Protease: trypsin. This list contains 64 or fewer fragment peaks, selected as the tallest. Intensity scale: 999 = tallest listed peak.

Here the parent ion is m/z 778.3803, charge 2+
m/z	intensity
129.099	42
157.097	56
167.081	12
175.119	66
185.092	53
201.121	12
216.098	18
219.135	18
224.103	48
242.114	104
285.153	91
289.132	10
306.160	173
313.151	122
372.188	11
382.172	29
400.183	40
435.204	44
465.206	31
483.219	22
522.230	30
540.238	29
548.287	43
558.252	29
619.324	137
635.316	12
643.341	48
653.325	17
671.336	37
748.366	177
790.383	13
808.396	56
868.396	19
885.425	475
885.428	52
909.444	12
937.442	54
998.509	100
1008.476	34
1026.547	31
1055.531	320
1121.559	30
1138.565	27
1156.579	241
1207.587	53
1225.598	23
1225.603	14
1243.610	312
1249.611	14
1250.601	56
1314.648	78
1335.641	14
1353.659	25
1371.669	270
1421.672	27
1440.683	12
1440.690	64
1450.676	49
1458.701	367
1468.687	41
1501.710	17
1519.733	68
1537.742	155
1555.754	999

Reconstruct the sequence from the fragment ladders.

A neutral mass of 1554.746 Da follows from the precursor at m/z 778.3803 with charge 2+.

y-ion ladder, read starting at the C-terminus, from H2O plus a proton (19.018):
y1 175.119: +156.101 = R
y2 306.160: +131.041 = M
y3 435.204: +129.044 = E
y4 548.287: +113.083 = L/I
y5 619.324: +71.037 = A
y6 748.366: +129.042 = E
y7 885.425: +137.059 = H
y8 998.509: +113.084 = L/I
y9 1055.531: +57.022 = G
y10 1156.579: +101.048 = T
y11 1243.610: +87.031 = S
y12 1314.648: +71.038 = A
y13 1371.669: +57.021 = G
y14 1458.701: +87.032 = S
From the last y ion to the intact peptide (MH+): 97.05 = P

b series from the N-terminal end, starting value H+ (1.007):
b2 185.092: +184.085 = a gap that fits P + S (order open)
b3 242.114: +57.022 = G
b4 313.151: +71.037 = A
b5 400.183: +87.032 = S
b7 558.252: +158.069 = a gap that fits A + S, or G + T (order open)
b8 671.336: +113.084 = L/I
b9 808.396: +137.060 = H
b10 937.442: +129.046 = E
b11 1008.476: +71.034 = A
b12 1121.559: +113.083 = L/I
b13 1250.601: +129.042 = E
MH+ minus water minus the last b ion: 287.14 = a gap that fits M + R, or T + W (order open)

The match is the peptide PSGASTGIHEALEMR. Its calculated mass is 1554.746 Da. Note that the steps do not separate L from I.

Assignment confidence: secure, 99%
Annotation: y1+ 175.119, y2+ 306.160, y3+ 435.204, y4+ 548.287, y5+ 619.324, y6+ 748.366, y7+ 885.425, y8+ 998.509, y9+ 1055.531, y10+ 1156.579, y11+ 1243.610, y12+ 1314.648, y13+ 1371.669, y14+ 1458.701, b2+ 185.092, b3+ 242.114, b4+ 313.151, b5+ 400.183, b7+ 558.252, b8+ 671.336, b9+ 808.396, b10+ 937.442, b11+ 1008.476, b12+ 1121.559, b13+ 1250.601, y2-NH3+ 289.132, y7-NH3+ 868.396, y10-H2O+ 1138.565, y11-H2O+ 1225.598, y13-H2O+ 1353.659, y14-H2O+ 1440.690, b2-H2O+ 167.081, b3-H2O+ 224.103, b5-H2O+ 382.172, b6-H2O+ 483.219, b7-H2O+ 540.238, b8-H2O+ 653.325, b9-H2O+ 790.383, a2+ 157.097, a5+ 372.188, a8+ 643.341, a10+ 909.444, p+ 1555.754, internal SGA 216.098